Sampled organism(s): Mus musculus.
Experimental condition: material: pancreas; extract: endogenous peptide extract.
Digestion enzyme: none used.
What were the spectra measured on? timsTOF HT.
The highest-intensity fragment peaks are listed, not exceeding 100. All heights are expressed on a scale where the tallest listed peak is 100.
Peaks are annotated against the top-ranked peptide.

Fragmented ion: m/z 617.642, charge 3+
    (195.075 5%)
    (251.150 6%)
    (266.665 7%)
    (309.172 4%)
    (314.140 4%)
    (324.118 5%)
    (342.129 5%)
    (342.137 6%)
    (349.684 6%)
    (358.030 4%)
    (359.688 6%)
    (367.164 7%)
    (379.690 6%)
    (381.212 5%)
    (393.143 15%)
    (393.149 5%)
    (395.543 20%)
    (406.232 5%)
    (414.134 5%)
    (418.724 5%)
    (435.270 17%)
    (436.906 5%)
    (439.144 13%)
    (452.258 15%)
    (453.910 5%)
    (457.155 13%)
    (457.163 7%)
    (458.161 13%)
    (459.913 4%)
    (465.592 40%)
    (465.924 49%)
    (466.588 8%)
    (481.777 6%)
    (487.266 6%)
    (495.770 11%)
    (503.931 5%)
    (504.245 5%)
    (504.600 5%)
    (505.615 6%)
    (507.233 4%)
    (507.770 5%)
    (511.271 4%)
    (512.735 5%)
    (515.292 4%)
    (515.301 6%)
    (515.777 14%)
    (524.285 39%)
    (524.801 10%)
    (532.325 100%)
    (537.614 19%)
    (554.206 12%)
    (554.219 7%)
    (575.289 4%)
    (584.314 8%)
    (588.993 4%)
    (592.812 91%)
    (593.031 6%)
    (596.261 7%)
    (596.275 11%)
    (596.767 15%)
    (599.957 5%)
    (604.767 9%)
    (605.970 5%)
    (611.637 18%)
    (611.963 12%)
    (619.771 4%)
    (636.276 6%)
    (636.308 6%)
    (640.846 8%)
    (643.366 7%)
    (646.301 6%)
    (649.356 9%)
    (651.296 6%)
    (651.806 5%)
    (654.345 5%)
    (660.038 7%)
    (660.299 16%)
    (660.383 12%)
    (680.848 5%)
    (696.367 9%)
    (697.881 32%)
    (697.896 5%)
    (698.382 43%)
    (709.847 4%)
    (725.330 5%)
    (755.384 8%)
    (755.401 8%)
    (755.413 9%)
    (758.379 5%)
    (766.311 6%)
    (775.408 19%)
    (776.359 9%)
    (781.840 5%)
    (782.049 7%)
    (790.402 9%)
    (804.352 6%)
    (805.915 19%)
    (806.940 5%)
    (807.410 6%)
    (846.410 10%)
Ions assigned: {"y3 +LFR": 435.270, "y4 +P": 532.325, "y4²⁺": 266.665, "y5 +Q": 660.383, "y6 +D": 775.408, "y7²⁺ +K": 452.258, "y8²⁺ +S": 495.770, "y9²⁺ +G": 524.285, "y10²⁺ +H": 592.812, "y11²⁺ +L": 649.356, "y12²⁺ +P": 697.881, "y13²⁺ +D": 755.401, "y13³⁺": 503.931, "y14²⁺ +T": 805.915, "y14³⁺": 537.614, "b3 +(pyro)-QET": 342.129, "b4 +D": 457.155, "b5 +P": 554.206, "b7 +LH": 804.352, "b11²⁺": 596.261, "b12²⁺ +Q": 660.299, "y4-NH3": 515.301, "y5-NH3": 643.366, "y6-NH3": 758.379, "y6-NH3²⁺": 379.690, "y8-NH3²⁺": 487.266, "y9-NH3²⁺": 515.777, "y11-NH3²⁺": 640.846, "b3-H2O": 324.118, "b4-H2O": 439.144, "b12-H2O²⁺": 651.296, "a3": 314.140, "a7": 776.359, "prec-H2O³⁺": 611.637, "prec-NH3³⁺": 611.963, "internal-LH": 251.150, "y12²⁺ iso1": 698.382}
Peptide: (pyro)-QETDPLHGSKDQPLFR
Certainty: secure
Close rivals: none found
PTMs: cyclisation to pyroglutamate on the N-terminus; Formula: C81H123N23O27; Backbone bonds with an ion: 12 of 15; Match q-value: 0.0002; Species: Mus musculus; Precursor neutral mass: 1849.904 Da; Order not shown by the fragments: Q1-E2, L14-R16